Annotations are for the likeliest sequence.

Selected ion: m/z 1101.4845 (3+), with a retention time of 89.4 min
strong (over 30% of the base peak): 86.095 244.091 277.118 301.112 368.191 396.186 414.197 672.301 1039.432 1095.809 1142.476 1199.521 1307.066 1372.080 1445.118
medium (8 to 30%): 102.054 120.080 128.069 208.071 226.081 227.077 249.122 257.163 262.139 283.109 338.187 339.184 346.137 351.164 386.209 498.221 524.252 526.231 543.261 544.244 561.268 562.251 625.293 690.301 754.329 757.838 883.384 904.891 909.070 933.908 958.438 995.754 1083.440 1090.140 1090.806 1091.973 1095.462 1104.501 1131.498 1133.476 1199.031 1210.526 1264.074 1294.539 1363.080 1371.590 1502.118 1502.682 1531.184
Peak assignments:
imm. L/I 86.095
a1 102.054
imm. F 120.080
b2-H2O 226.081
b2 244.091
internal TF 249.122
internal FE 277.118
b3 301.112
y2 338.187
b4-H2O 396.186
b4 414.197
y4 524.252
b5-H2O 543.261
b5-NH3 544.244
b5 561.268
y5 625.293
b6-H2O 672.301
b6 690.301
y6 754.329
y7 883.384
y14++ 904.891
y17-H2O++ 1039.432
y18-NH3++ 1083.440
y18++ 1091.973
parent-H2O+++ 1095.462
parent-NH3+++ 1095.809
y9 1131.498
y19-H2O++ 1133.476
y19++ 1142.476
y20++ 1199.031
b21++ 1210.526
y10 1294.539
y22++ 1307.066
y23-NH3++ 1363.080
y23++ 1371.590
y24++ 1445.118
Interpretation: ENGLFESEITSTEGHTFEYTFEETGEYR (prob. 99%)
PTMs: none; Matched intensity: 63%; Bond coverage: 16 of 27; Observed mass: 3301.432 Da; Residues the ladder does not order: E1-N2, S7-E8, S11-G14, H15-E18, T20-F21, G25-E26, Y27-R28

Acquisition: Organism: Haloferax mediterranei ATCC 33500. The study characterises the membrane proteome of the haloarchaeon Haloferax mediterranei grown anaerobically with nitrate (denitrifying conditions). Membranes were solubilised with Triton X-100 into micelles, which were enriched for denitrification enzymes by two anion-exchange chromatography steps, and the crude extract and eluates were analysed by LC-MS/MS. Sample details: strain: R-4 (ATCC 33500); material: membrane fraction (detergent micelles); genotype: wild type; treatment: anaerobic with 50 mM nitrate (denitrifying); time: 6 days anaerobic incubation; medium: 20% salt water with 0.5% yeast extract; extract: Triton X-100 solubilised membrane proteins; method: reversed-phase peptide LC, positive ESI QTOF, Auto MS/MS. The proteins had been digested by trypsin. Fragmentation was done with CID.